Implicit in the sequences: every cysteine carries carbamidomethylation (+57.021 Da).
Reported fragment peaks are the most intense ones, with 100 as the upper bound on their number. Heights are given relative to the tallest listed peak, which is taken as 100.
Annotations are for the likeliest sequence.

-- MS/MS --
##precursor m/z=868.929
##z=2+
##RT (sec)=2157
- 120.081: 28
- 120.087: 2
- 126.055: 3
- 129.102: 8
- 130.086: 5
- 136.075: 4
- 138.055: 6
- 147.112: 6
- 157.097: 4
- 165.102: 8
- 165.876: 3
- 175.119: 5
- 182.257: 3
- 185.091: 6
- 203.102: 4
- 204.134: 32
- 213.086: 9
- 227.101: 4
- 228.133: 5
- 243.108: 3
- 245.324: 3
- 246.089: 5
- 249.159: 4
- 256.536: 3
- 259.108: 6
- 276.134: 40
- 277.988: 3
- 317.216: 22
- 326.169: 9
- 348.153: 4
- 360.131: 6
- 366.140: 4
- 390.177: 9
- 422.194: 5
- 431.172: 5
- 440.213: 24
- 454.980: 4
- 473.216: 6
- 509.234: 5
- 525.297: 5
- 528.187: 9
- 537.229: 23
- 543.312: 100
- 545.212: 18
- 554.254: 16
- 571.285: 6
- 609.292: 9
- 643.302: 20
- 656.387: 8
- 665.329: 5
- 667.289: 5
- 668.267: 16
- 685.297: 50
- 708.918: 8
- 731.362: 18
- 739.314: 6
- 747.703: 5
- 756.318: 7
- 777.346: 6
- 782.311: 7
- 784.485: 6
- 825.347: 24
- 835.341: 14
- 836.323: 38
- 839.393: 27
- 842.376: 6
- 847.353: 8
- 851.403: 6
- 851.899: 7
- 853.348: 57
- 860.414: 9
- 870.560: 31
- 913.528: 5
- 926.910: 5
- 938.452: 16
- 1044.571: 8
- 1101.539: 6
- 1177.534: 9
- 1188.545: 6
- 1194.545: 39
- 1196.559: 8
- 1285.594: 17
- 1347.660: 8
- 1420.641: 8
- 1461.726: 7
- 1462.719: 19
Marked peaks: 147.112 [y1], 204.134 [y2], 317.216 [y3], 543.312 [y5], 656.387 [y6], 784.485 [y7], 913.528 [y8], 1044.571 [y9], 1347.660 [y12], 1461.726 [y13], 731.362 [y13++], 276.134 [b2], 390.177 [b3], 1194.545 [b10], 1420.641 [b12], 129.102 [y1-H2O], 130.086 [y1-NH3], 525.297 [y5-H2O], 665.329 [y12-H2O++], 259.108 [b2-NH3], 1177.534 [b10-NH3], 860.414 [precursor-NH3++], 120.081 [immonium F]
Rank 1: FQNSSEMEKIPEIGK [99%]
Calculated mass: 1735.8451 Da; Taxon: Homo sapiens; Precursor neutral mass: 1735.843 Da

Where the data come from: Material from Homo sapiens was analysed. Dissociation method: HCD.